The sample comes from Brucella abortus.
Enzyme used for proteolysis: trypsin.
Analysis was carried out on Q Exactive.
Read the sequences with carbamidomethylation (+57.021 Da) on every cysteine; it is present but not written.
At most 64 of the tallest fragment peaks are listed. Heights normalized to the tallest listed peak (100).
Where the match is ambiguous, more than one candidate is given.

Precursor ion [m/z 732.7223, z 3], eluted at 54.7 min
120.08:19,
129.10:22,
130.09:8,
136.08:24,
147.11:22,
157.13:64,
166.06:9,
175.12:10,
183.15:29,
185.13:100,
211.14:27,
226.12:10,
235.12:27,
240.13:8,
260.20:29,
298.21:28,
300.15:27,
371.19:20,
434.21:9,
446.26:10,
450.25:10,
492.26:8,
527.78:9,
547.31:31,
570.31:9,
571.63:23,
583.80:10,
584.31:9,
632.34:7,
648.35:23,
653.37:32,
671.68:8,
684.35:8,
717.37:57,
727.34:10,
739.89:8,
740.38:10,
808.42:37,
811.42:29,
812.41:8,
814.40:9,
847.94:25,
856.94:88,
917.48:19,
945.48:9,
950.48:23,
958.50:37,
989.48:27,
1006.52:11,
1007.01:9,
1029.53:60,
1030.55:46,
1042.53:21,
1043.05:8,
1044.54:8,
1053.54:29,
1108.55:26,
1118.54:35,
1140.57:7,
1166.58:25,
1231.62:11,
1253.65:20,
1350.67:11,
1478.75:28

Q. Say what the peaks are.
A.
* 147.11 = y1
* 260.20 = y2
* 446.26 = y4
* 547.31 = y5
* 648.35 = y6
* 811.42 = y7
* 958.50 = y8
* 1029.53 = y9
* 1166.58 = y10
* 583.80 = y10²⁺
* 1478.75 = y14
* 739.89 = y14²⁺
* 808.42 = y15²⁺
* 856.94 = y16²⁺
* 1006.52 = y19²⁺
* 185.13 = b2
* 298.21 = b3
* 917.48 = b10
* 584.31 = b12²⁺
* 129.10 = y1-H2O
* 130.09 = y1-NH3
* 847.94 = y16-H2O²⁺
* 450.25 = b10-H2O²⁺
* 157.13 = a2
* 235.12 = int(PH)
* 300.15 = int(LAD)
* 371.19 = int(ALAD)
* 434.21 = int(PHGAA)
* 120.08 = Imm-F
* 136.08 = Imm-Y

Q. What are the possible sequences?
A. IALADPHGAALHAFYTTGELK (99%)

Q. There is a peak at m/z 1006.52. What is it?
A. m/z 1006.52, ion y19²⁺, the last 19 residues (LADPHGAALHAFYTTGELK), charge 2+.

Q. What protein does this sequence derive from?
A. Cysteine synthase (BruAb1_1058, Q57D78), residues 204 to 224.

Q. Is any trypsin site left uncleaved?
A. No site was missed.